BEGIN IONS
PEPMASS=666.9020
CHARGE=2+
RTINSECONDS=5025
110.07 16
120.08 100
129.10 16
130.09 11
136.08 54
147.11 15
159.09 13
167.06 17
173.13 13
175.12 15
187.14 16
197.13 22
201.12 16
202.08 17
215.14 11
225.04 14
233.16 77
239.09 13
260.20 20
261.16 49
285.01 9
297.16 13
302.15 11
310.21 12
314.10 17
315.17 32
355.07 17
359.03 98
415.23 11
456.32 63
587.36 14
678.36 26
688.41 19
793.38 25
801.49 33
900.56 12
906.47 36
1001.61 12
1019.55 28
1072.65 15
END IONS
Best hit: LFATVLTMPVLK
Confidence: 0.99
Calculated monoisotopic mass: 1331.7887 Da
Mass error: +0.6 ppm
Explained intensity: 54%
Bond coverage: 9 of 11
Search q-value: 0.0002
Protein match: Probable ATP-dependent RNA helicase Dbp73D (Dbp73D, P26802)
Position in protein: 380-391
Organism: Drosophila melanogaster
Explained peaks:
120.08,Imm-F
129.10,y1-H2O
130.09,y1-NH3
147.11,y1
173.13,TV-CO internal
187.14,LT-CO internal
197.13,PV internal
201.12,TV internal
215.14,LT internal
233.16,a2
260.20,y2
261.16,b2
310.21,PVL internal
415.23,b4-H2O
456.32,y4
587.36,y5
688.41,y6
801.49,y7
900.56,y8
1001.61,y9
1072.65,y10

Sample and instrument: The sample was prepared from Drosophila melanogaster. Proteins were digested with trypsin. Which instrument and fragmentation? Q Exactive and HCD.